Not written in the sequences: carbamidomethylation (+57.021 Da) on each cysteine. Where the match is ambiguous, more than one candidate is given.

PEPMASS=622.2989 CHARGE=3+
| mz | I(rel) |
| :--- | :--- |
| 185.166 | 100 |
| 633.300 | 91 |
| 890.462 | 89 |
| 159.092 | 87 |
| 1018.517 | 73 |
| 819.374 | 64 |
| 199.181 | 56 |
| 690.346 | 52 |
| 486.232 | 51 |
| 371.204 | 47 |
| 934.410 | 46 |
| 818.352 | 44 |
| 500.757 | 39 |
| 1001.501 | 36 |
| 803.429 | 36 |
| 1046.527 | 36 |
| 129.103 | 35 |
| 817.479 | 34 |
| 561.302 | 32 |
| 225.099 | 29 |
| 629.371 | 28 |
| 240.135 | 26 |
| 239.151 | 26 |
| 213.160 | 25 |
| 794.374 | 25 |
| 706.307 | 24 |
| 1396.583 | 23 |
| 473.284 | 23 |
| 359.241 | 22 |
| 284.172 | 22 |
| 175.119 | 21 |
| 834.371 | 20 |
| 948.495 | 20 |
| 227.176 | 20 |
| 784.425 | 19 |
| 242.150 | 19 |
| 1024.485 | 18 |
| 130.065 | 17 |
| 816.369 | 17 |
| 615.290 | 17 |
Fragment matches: 284.172 -> y2 +HK; 371.204 -> y3 +S; 486.232 -> y4 +D; 633.300 -> y5 +F; 819.374 -> y6 +W; 934.410 -> y7 +D; 1396.583 -> y11; 213.160 -> b2 +VI; 784.425 -> b7; 1046.527 -> b9 +FD; 129.103 -> y1-H2O; 615.290 -> y5-H2O; 818.352 -> y13-NH3 2+; 185.166 -> a2; 1018.517 -> a9; 225.099 -> int(SH); 242.150 -> int(IQ); 159.092 -> imm W
Top hit: VIQKGEEFDWFDSHK, 99%
Mods: none | Formula: C86H121N21O26 | Backbone bonds with an ion: 9 of 14 | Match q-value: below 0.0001 | From protein: 4-dimethylallyltryptophan N-methyltransferase (FUG_LOCUS684, A0A4E9DI29) | Protein's organism: Gibberella zeae

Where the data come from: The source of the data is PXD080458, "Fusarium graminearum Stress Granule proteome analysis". Sample species: Fusarium graminearum. The sample: extract: stress granule-enriched fraction. Digestion of the proteins employed trypsin. MS/MS acquired on Q Exactive.